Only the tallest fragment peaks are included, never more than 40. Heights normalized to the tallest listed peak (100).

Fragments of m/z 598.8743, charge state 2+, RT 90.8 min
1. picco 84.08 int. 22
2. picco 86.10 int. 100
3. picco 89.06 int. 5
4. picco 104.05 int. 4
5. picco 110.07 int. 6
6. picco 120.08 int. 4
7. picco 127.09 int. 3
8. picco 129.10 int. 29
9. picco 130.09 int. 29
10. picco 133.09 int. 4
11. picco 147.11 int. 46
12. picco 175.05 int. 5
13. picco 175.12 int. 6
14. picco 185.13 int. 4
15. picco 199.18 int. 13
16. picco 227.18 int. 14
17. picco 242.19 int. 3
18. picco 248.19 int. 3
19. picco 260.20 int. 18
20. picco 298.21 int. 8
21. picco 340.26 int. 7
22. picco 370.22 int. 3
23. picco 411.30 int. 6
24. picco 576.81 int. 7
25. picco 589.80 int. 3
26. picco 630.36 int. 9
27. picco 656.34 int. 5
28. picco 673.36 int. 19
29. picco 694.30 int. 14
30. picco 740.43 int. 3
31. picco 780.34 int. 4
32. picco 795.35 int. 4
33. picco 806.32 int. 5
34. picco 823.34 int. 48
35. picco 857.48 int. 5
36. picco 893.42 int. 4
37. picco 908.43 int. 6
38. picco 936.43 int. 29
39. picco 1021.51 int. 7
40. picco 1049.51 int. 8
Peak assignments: 86.10 is imm L/I; 175.12 is y1; 199.18 is a2; 227.18 is b2; 298.21 is internal LLA; 340.26 is b3; 411.30 is b4; 656.34 is y5-NH3; 673.36 is y5; 857.48 is y7
Candidate: LLLAIPTK(+43.01)ER (probable)
Modified residues: carbamylation on K8 | Calculated mass: 1195.7289 Da | Error: +4.3 ppm | Matched intensity: 35% | Bonds covered: 5 of 9 | Organism: Candidatus Nitrospira | Precursor neutral mass: 1195.734 Da

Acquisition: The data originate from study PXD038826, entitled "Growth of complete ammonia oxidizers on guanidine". The origin of the sample is Candidatus Nitrospira inopinata. Proteomics of the comammox bacterium Nitrospira inopinata grown on guanidine or ammonium as sole substrate. The design compares protein expression between the two substrate treatments, with replicate cultures. Peptides were produced with trypsin as the protease. The instrument in this experiment was Q Exactive HF; ions were fragmented by HCD.